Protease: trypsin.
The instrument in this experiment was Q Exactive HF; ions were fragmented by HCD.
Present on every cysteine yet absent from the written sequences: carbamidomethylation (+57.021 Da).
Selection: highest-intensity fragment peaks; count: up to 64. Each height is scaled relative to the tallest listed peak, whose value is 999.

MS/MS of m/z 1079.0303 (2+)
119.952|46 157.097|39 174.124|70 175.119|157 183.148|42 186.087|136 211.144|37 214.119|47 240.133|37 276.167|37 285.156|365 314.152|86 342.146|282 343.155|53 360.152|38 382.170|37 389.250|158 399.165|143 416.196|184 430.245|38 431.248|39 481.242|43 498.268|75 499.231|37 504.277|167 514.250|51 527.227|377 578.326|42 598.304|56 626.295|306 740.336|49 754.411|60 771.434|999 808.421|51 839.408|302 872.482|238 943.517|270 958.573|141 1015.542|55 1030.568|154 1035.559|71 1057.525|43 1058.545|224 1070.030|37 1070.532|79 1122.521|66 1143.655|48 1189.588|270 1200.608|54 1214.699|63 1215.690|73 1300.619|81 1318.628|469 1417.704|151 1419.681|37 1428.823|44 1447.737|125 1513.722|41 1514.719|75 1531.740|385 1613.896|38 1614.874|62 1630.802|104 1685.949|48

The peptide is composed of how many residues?
Peptide length = 20 residues.

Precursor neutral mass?
Using (m/z − 1.00728) × 2, the mass is 2156.046 Da.

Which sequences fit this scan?
[-17.0265]-QMVGQVNVEMDATPGIDLTR
How sure: 0.90

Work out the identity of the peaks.
157.097	internal-VG
175.119	y1
186.087	internal-GQ
214.119	internal-VN
276.167	y2
285.156	internal-VGQ
314.152	a3
342.146	b3
389.250	y3
399.165	b4
416.196	internal-MVGQ
499.231	a5
504.277	y4
527.227	b5
598.304	a6
626.295	b6
740.336	b7
754.411	y7-NH3
771.434	y7
839.408	b8
872.482	y8
943.517	y9
1058.545	y10
1189.588	y11
1300.619	y12-H2O
1318.628	y12
1417.704	y13
1513.722	y14-H2O
1514.719	y14-NH3
1531.740	y14
1630.802	y15

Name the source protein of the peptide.
IF rod domain-containing protein (KRT13, A0A3Q1LJB2), residues 249 to 268.